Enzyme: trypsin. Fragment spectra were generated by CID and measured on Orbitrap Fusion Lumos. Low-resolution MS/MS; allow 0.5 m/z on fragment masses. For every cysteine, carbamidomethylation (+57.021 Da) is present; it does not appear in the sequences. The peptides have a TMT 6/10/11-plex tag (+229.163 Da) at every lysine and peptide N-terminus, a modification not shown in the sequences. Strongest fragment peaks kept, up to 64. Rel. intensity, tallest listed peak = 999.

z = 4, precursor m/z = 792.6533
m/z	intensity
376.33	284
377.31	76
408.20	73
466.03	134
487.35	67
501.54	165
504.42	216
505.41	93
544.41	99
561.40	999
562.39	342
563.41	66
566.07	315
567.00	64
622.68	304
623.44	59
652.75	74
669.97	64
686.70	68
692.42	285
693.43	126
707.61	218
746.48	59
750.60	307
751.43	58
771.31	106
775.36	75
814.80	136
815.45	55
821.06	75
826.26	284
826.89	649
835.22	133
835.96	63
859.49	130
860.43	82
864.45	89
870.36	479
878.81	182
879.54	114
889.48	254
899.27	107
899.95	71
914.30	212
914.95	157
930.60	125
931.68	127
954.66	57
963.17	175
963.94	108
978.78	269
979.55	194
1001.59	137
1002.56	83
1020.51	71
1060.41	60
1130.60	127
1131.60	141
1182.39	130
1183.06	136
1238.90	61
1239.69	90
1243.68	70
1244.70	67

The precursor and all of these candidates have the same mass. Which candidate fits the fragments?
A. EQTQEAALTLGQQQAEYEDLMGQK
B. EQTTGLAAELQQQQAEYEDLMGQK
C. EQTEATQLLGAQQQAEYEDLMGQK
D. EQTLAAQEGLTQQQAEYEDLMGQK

B: EQTTGLAAELQQQQAEYEDLMGQK. A count of matched b and y ions gives 8 for A, 16 for B, 12 for C and 8 for D.

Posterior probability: 0.99
Identified fragments: 376.33: y1; 377.31: y1 13C; 504.42: y2; 505.41: y2 13C; 544.41: y3-NH3; 561.40: y3; 562.39: y3 13C; 566.07: b9^2; 622.68: b10^2; 692.42: y4; 693.43: y4 13C; 746.48: b5; 750.60: b12^2; 814.80: b13^2; 835.22: y12^2; 859.49: b6; 860.43: b6 13C; 878.81: b14^2; 899.27: y13^2; 914.30: b15^2; 930.60: b7; 963.17: y14^2; 978.78: b16^2; 1001.59: b8; 1002.56: b8 13C; 1130.60: b9; 1182.39: b19^2; 1238.90: b20^2; 1243.68: b10; 1244.70: b10 13C